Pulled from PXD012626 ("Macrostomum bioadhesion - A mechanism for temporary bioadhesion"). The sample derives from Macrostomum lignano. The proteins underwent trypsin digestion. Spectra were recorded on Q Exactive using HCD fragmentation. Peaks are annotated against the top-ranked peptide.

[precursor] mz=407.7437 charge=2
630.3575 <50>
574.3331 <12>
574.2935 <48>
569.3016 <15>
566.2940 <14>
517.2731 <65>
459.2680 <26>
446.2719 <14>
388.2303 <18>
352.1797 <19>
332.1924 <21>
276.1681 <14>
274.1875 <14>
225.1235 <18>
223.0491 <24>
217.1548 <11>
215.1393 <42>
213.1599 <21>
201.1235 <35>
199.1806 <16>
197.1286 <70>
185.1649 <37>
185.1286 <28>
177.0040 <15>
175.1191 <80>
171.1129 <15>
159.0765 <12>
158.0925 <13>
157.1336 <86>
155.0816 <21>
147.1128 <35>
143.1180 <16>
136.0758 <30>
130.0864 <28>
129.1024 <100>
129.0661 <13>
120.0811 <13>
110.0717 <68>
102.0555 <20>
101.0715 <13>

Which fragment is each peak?
y1 = 147.1128, y4 = 332.1924, y6 = 517.2731, y7 = 630.3575, b2 = 185.1286, y1-H2O = 129.1024, y1-NH3 = 130.0864, y2-NH3 = 201.1235, a2 = 157.1336, immonium Q = 101.0715

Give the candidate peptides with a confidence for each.
ALIGQGGAK [secure, 98%]

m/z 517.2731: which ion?
The ion y6 gives the peak at m/z 517.2731; it corresponds to the last 6 residues (GQGGAK), charge 1+.

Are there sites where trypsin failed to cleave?
No, none.

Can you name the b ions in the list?
b2.